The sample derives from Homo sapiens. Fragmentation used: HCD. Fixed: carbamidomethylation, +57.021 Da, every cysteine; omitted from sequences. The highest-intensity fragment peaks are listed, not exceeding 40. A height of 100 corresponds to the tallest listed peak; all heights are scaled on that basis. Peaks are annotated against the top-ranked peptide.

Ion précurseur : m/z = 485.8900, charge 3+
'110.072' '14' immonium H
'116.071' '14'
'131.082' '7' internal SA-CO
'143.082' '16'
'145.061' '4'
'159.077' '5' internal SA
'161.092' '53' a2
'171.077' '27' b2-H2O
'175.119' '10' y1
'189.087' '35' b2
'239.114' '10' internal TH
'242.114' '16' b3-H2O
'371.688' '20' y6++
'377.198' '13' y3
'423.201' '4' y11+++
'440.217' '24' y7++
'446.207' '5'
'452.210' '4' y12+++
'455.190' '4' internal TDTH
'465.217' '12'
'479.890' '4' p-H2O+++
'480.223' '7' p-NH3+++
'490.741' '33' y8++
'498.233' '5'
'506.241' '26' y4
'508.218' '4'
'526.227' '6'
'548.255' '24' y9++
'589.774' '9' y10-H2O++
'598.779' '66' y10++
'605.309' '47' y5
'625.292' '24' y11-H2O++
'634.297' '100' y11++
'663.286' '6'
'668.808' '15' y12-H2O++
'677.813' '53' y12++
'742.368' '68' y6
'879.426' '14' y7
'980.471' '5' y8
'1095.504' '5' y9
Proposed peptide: TSATDTHHVEMAR (confidence 99%)
Modified residues: none | Chemical formula: C58H94N20O22S | Calculated mass: 1454.6572 Da | Precursor mass error: -6.2 ppm | Matched intensity: 91% | Cleavages seen: 11 of 12 | Source protein: Branched-chain alpha-ketoacid dehydrogenase kinase (BCKDK, O14874) | Residues: 32-44 | Protein's organism: Homo sapiens | Order not shown by the fragments: M11-A12